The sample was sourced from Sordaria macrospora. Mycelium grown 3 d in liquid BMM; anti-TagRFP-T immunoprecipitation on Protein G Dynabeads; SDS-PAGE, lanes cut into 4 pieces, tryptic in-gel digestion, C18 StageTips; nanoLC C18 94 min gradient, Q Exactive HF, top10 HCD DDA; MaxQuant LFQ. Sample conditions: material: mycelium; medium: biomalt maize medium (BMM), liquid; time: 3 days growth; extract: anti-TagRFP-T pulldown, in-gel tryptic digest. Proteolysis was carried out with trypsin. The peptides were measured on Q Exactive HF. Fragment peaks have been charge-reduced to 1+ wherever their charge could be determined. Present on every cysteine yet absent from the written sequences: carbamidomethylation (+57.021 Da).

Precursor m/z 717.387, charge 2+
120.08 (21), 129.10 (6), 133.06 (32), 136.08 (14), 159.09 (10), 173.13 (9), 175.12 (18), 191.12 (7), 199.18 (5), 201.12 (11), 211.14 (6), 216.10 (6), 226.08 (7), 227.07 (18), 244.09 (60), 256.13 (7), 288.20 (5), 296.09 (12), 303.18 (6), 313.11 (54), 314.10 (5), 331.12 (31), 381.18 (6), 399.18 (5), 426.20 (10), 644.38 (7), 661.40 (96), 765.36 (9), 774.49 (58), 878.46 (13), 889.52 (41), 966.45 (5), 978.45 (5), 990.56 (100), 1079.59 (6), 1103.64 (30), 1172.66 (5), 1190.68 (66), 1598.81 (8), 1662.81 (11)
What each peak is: 990.56 y8 | 661.40 y5 | 1190.68 y10 | 244.09 b2 | 774.49 y6 | 313.11 b3-H2O | 889.52 y7 | 331.12 b3 | 1103.64 y9 | 227.07 b2-NH3 | 175.12 y1 | 136.08 Y immonium | 201.12 internal-SL | 426.20 b4-H2O | 173.13 internal-SL-CO | 644.38 y5-NH3 | 226.08 b2-H2O | 211.14 internal-IP | 216.10 a2 | 314.10 b3-NH3 | 288.20 y2 | 1172.66 y10-H2O
Likeliest peptide: DQSLTDIPLYLR
Probability: 0.99
Modifications: none; Elemental formula: C64H104N16O21; Share of listed intensity explained: 79%; Cleavages seen: 8 of 11; Protein match: Probable alpha/beta-glucosidase agdC (SMACR_08332, A0A8S8ZNX0); Location: 797-808; Species: Sordaria macrospora; Order taken from the database: D1-Q2, P8-Y10